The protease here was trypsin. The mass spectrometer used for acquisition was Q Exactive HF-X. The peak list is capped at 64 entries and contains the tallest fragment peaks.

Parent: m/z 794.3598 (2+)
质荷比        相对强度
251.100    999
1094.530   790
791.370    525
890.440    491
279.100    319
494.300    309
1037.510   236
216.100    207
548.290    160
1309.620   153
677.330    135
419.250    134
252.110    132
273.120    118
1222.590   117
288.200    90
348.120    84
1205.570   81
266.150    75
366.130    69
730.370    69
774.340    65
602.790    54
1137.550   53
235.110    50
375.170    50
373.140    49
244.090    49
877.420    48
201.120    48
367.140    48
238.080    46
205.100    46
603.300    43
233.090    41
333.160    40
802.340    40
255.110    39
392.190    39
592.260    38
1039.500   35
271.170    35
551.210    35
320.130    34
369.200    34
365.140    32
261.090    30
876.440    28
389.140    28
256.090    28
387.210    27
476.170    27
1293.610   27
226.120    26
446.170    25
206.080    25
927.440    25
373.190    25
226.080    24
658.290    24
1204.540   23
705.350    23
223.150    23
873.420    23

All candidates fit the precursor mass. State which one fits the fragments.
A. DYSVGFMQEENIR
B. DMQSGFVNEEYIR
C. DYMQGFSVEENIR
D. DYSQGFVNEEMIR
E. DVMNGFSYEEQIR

DYSQGFVNEEMIR, listed as D. Matched ions (b and y): 5 for A, 1 for B, 3 for C, 12 for D and 1 for E.

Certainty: 0.99
Peak annotations: 216.100 [int SQ] | 251.100 [a2] | 255.110 [int SQG-H2O] | 261.090 [b2-H2O] | 273.120 [int SQG] | 279.100 [b2] | 288.200 [y2] | 348.120 [b3-H2O] | 366.130 [b3] | 548.290 [y4] | 551.210 [b5] | 602.790 [y10-H2O 2+] | 677.330 [y5] | 774.340 [y6-NH3] | 791.370 [y6] | 873.420 [y7-NH3] | 890.440 [y7] | 1037.510 [y8] | 1094.530 [y9] | 1205.570 [y10-NH3] | 1222.590 [y10] | 1309.620 [y11]